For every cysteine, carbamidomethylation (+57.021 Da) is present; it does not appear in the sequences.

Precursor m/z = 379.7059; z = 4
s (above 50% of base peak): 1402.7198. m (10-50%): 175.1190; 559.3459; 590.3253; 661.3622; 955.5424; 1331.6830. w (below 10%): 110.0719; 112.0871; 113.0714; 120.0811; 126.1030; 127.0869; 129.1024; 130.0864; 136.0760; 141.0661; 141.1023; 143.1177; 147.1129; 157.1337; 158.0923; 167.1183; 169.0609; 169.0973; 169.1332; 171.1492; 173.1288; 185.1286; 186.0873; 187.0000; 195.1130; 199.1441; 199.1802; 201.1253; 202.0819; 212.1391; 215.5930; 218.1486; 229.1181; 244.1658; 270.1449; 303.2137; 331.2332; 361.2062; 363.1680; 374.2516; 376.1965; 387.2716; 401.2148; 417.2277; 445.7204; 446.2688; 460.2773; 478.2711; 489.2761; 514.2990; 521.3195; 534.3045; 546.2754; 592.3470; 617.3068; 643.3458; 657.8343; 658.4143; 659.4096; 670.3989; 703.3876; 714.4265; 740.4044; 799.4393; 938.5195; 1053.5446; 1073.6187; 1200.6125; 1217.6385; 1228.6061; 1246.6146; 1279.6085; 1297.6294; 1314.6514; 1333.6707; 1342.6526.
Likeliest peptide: IANFDRERIPER
P(correct): 99%
Mods: none; Precursor mass error: -0.6 ppm; Bond coverage: 9 of 11; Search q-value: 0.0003; Protein: Catalase (LOC100826491, I1HA44); Location: 51-62; Residues whose order the peaks leave open: F4-D5, P10-E11
Identified fragments: imm(R-NH3) at 112.0871 | imm(F) at 120.0811 | a2 at 157.1337 | y1-NH3 at 158.0923 | b2-H2O at 167.1183 | y1 at 175.1190 | b2 at 185.1286 | internal AN at 186.0873 | y3 at 401.2148 | y7(2+) at 478.2711 | y4 at 514.2990 | y10-NH3(2+) at 657.8343 | y5 at 670.3989 | y6 at 799.4393 | y7-NH3 at 938.5195 | y7 at 955.5424 | y8-NH3 at 1053.5446 | y9-NH3 at 1200.6125 | y9 at 1217.6385 | y10-NH3 at 1314.6514 | y10 at 1331.6830 | y11 at 1402.7198

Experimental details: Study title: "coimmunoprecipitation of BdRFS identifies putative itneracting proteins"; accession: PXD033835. The sample comes from Brachypodium distachyon. The sample: material: leaf; health: healthy; extract: co-immunoprecipitation eluate, in-gel trypsin digest. Digestion enzyme: trypsin. Instrument: Q Exactive HF. Processing: isotope clusters collapsed and converted to charge 1; other peaks left as measured.